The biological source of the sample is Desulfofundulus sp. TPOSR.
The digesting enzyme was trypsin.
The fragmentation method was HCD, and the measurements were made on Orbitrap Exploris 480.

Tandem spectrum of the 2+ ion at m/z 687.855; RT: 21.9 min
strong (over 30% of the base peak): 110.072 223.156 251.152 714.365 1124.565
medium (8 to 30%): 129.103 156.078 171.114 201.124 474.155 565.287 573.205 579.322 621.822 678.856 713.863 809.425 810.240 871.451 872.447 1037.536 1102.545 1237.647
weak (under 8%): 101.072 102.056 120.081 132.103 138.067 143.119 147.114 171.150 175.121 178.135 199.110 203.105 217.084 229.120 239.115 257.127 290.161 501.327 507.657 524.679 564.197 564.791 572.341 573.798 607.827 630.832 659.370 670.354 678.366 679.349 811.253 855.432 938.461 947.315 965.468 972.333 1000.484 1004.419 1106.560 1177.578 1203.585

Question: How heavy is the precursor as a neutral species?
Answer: A neutral mass of 1373.695 Da follows from (m/z − 1.00728) × 2.

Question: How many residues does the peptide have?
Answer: 12 residues long.

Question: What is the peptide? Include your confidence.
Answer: {"HISVETEFGTVR": 0.99}

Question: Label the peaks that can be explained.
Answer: 175.121 y1+, 579.322 y5+, 809.425 y7+, 938.461 y8+, 1037.536 y9+, 1124.565 y10+, 1237.647 y11+, 251.152 b2+, 1000.484 b9+, 1106.560 y10-H2O+, 223.156 a2+, 678.856 parent-H2O++, 679.349 parent-NH3++, 201.124 int(IS), 229.120 int(VE), 102.056 immonium E, 110.072 immonium H, 120.081 immonium F

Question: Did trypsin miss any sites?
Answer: Zero.